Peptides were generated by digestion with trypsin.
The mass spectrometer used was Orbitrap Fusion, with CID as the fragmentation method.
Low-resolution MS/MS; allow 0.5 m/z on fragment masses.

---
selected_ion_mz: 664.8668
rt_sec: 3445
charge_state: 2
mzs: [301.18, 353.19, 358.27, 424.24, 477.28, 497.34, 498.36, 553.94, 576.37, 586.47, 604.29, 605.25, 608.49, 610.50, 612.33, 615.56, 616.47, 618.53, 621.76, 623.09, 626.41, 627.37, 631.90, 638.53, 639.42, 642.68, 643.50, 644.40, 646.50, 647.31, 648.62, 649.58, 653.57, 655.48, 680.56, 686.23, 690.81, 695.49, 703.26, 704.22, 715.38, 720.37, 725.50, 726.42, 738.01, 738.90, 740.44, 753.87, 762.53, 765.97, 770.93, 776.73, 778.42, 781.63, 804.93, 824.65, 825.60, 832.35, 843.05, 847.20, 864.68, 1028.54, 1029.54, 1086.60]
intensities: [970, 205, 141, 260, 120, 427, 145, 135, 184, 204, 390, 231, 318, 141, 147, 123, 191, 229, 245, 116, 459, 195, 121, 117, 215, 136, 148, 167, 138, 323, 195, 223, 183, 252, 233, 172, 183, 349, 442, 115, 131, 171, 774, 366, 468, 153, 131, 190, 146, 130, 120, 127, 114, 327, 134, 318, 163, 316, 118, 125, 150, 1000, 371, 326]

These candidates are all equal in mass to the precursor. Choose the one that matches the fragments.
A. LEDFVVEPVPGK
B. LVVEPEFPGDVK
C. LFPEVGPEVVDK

A, LEDFVVEPVPGK.

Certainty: secure
Explained peaks:
mz,ion
301.18,y3
497.34,y5
626.41,y6
725.50,y7
824.65,y8
1086.60,y10
608.49,y11^2
358.27,b3
604.29,b5
703.26,b6
832.35,b7
1028.54,b9
477.28,a4
576.37,a5
498.36,y5+i
627.37,y6+i
704.22,b6+i
726.42,y7+i
825.60,y8+i
1029.54,b9+i